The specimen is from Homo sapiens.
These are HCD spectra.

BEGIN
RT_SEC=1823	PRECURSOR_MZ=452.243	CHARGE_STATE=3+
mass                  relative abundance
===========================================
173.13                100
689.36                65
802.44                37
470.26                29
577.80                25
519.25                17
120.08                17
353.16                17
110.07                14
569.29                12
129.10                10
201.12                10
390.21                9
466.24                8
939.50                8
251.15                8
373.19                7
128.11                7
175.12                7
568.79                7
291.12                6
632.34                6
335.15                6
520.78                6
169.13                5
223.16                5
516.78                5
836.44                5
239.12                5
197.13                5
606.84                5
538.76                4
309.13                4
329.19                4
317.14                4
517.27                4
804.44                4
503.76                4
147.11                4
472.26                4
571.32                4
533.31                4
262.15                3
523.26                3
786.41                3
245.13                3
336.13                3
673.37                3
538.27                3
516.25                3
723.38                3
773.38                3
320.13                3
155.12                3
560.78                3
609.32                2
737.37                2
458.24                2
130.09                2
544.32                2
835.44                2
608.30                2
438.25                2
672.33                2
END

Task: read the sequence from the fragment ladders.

The precursor ion (m/z 452.243, charge 3+) has a neutral mass of 1353.707 Da.

From a start of water plus a proton (19.018), the y ions read from the C-terminal end:
y1 175.12: +156.10 = R
y2 262.15: +87.03 = S
y3 390.21: +128.06 = Q
y4 519.25: +129.04 = E
y5 632.34: +113.09 = L/I
y6 689.36: +57.02 = G
y7 802.44: +113.08 = L/I
y8 939.50: +137.06 = H
How far from the last y ion to MH+? 415.21 = residues not identified by this step

Beginning at a proton (1.007), read the b ions from the N-terminus:
b2 201.12: +200.11 = a gap (could be L/I + S, or T + V, in either order)
b ion 723.38: +522.26 = residues not identified by this step

The complement of y 939.50 lies 215.10 from b 201.12: a gap (could be N + T, or Q + S, in either order)

The steps fix [gap 200.11][gap 215.10]HLGLEQSR, where a mass stands for residues that they leave open. Any L could be I.

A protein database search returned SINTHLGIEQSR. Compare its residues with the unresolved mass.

SI accounts for the 200.11 gap (calc. 200.116).
NT accounts for the 215.10 gap (calc. 215.091).
The peptide's calculated mass is 1353.700 Da.

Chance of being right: 99%
Assignments: 110.07: imm. H | 173.13: a2 | 175.12: y1 | 201.12: b2 | 223.16: int(HL-CO) | 239.12: int(TH) | 245.13: y2-NH3 | 251.15: int(HL) | 262.15: y2 | 335.15: int(NTH-H2O) | 353.16: int(NTH) | 373.19: y3-NH3 | 390.21: y3 | 466.24: int(INTH) | 470.26: y8++ | 519.25: y4 | 520.78: y9++ | 568.79: y10-H2O++ | 569.29: y10-NH3++ | 577.80: y10++ | 632.34: y5 | 672.33: y6-NH3 | 689.36: y6 | 723.38: b7 | 802.44: y7 | 939.50: y8